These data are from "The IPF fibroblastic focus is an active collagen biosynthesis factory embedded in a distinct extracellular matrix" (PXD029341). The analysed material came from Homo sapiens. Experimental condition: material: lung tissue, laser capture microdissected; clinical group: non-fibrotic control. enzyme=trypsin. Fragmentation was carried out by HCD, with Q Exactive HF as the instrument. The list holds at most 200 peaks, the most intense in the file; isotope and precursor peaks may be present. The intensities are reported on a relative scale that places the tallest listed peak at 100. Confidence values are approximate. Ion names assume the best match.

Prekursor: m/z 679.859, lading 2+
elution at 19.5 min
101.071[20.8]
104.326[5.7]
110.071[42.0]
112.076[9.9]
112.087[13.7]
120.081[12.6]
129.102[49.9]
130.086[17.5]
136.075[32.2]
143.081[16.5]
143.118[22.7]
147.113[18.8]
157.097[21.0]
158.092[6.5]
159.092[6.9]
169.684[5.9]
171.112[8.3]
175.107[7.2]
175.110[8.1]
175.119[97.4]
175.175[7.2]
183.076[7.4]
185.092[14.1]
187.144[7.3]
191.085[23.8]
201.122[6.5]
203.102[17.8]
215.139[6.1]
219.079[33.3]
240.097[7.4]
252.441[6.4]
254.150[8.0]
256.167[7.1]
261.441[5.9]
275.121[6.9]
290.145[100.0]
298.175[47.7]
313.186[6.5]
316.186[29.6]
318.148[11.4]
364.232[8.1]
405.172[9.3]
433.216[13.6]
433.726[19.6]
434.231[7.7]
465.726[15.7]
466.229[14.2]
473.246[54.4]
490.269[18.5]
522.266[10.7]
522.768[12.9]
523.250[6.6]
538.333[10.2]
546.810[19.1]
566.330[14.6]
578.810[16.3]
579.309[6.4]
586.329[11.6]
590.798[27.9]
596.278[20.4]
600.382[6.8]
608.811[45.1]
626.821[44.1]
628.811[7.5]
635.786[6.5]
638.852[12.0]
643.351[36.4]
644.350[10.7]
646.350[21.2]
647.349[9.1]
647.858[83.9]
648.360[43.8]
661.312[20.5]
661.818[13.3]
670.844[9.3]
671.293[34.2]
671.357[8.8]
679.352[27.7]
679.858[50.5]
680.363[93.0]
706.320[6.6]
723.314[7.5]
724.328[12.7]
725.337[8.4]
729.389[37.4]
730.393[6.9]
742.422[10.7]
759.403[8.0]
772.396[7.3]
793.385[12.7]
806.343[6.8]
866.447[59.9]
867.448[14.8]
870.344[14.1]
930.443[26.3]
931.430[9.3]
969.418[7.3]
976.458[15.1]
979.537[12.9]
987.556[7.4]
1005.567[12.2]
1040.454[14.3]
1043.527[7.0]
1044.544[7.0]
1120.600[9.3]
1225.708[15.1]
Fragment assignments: y1 +R 175.119, y2 +D 290.145, y3 +D 405.172, y5 +LK 646.350, y6 +M[+15.9949] 793.385, y7 +H 930.443, y7^2+ 465.726, y8 +L 1043.527, y8^2+ 522.266, y9^2+ +L 578.810, b2 +TT 203.102, b3 +L 316.186, b5 +LH 566.330, y1-NH3 158.092, y6-CH4SO 729.389, y7-CH4SO 866.447, y7-CH4SO^2+ 433.726, y8-CH4SO^2+ 490.269, y9-CH4SO^2+ 546.810, b2-H2O 185.092, b3-H2O 298.175, b9-CH4SO 1005.567, b10-CH4SO 1120.600, a2 175.107, a5 538.333, prec-CH4SO^2+ 647.858, prec^2+ 679.858, LLH internal 364.232, imm. H 110.071, imm. R-NH3 112.087, y7-CH4SO^2+ isotope 434.231, y7^2+ isotope 466.229, y8^2+ isotope 522.768, y9^2+ isotope 579.309, y5 isotope 647.349, prec-CH4SO^2+ isotope 648.360, y6-CH4SO isotope 730.393, y7-CH4SO isotope 867.448
Possible identities: {"TTLLHM[+15.9949]LKDDR": 0.99}
Chemical formula: C57H99N17O19S
Monoisotopic mass: 1357.7024 Da
Explained intensity: 47%